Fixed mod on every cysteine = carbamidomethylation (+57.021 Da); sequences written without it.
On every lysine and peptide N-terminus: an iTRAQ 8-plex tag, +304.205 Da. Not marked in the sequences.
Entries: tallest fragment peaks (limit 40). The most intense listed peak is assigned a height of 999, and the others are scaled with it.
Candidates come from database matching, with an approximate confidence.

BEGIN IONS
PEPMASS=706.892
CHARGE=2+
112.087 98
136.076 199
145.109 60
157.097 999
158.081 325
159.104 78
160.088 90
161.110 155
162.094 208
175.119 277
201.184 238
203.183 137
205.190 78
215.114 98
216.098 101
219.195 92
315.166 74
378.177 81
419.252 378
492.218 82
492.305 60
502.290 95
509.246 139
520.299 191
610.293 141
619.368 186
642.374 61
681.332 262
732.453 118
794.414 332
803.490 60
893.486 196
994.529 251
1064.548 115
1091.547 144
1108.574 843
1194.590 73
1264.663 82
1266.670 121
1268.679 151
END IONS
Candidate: NTVLATGGYGR
How sure: almost certain
Other contenders: none
PTMs: only the fixed ones; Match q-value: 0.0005; Protein: Succinate dehydrogenase [ubiquinone] flavoprotein subunit, mitochondrial (SDH1, B5Y5N6); Protein's organism: Phaeodactylum tricornutum; Measured neutral mass: 1411.769 Da; Stretches of unproven order: G7-G10
Fragment matches: 419.252 b1; 794.414 y8; 175.119 y1; 681.332 y7; 994.529 y10; 136.076 imm. Y; 893.486 y9; 520.299 b2; 619.368 b3; 610.293 y6; 509.246 y5; 732.453 b4; 216.098 internal-TGG; 215.114 y2-17; 112.087 imm. R-17; 502.290 b2-18; 492.218 y5-17; 378.177 y3-17; 492.305 a2; 803.490 b5

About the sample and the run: Organism(s): Phaeodactylum tricornutum. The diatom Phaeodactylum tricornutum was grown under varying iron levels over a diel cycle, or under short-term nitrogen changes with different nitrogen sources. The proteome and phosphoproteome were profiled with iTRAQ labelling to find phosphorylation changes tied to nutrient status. The sample: material: cells. Proteolysis: trypsin. For these measurements the instrument was LTQ Orbitrap Velos.